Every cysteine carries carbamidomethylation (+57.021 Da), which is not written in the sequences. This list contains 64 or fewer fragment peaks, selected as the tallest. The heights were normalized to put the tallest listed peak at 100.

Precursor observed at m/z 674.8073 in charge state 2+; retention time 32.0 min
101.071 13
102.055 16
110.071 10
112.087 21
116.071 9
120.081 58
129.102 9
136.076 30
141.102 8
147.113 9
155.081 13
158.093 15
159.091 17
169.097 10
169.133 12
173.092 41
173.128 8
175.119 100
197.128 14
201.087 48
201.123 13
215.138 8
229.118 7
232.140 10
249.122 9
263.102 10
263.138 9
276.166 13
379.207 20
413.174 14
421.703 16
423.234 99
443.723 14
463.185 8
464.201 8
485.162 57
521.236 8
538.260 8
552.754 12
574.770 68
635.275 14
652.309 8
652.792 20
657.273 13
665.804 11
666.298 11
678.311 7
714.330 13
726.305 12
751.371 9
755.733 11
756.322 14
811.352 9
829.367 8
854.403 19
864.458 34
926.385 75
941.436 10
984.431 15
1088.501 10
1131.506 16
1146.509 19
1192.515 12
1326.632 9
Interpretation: unknown

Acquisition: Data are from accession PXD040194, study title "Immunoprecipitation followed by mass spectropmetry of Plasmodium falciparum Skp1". In terms of species, the sample is from Plasmodium falciparum 3D7. Proteolysis was carried out with trypsin. Precursors were fragmented using HCD; instrument: Q Exactive HF.